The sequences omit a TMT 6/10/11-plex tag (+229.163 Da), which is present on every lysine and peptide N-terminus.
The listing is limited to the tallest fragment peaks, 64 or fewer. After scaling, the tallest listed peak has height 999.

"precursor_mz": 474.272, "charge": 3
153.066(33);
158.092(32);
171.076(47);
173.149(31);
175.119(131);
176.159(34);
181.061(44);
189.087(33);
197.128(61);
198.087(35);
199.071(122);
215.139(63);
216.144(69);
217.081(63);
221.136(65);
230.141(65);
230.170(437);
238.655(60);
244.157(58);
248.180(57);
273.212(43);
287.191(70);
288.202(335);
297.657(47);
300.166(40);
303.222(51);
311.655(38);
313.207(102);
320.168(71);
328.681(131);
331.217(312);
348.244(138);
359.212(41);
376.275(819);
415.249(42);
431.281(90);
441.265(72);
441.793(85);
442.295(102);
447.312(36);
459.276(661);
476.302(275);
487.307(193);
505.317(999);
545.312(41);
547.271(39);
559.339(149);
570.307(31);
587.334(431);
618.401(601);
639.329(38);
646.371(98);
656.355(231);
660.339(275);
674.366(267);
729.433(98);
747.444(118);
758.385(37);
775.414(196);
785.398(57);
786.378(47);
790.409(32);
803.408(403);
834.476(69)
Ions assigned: y1 (376.275); y2 (505.317); y3 (618.401); y4 (747.444); y5 (834.476); b1 (331.217); b2 (459.276); b3 (587.334); b4 (674.366); b5 (803.408); y2-H2O (487.307); y2-H2O++ (244.157); y4-H2O (729.433); b2-H2O (441.265); b3-NH3 (570.307); b4-H2O (656.355); b5-H2O (785.398); b5-NH3 (786.378); a1 (303.222); a2 (431.281); a3 (559.339); a4 (646.371); a5 (775.414); internal SE-CO (189.087); internal SE-H2O (199.071); internal SE (217.081); tag ion (230.170)
Possible sequences:
- TQQSELEK - 99%
Theoretical neutral mass: 1419.7975 Da; Explained intensity: 70%; Backbone bonds with an ion: 7 of 7; Protein: Muscle-specific protein 300 kDa (Msp300, M9MRD1); Taxon: Drosophila melanogaster; Measured neutral mass: 1419.794 Da; Order not fixed by the main ion series: none

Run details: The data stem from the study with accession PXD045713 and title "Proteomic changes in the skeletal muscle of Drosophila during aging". The analysed material came from Drosophila melanogaster. Experimental condition: run type: fraction series; strain: w1118; material: thorax (skeletal muscle), male; mixed conditions: age 1 week and 8 weeks; fraction: 4. Proteolysis was carried out with trypsin. The spectra come from Orbitrap Fusion, and fragmentation was by HCD.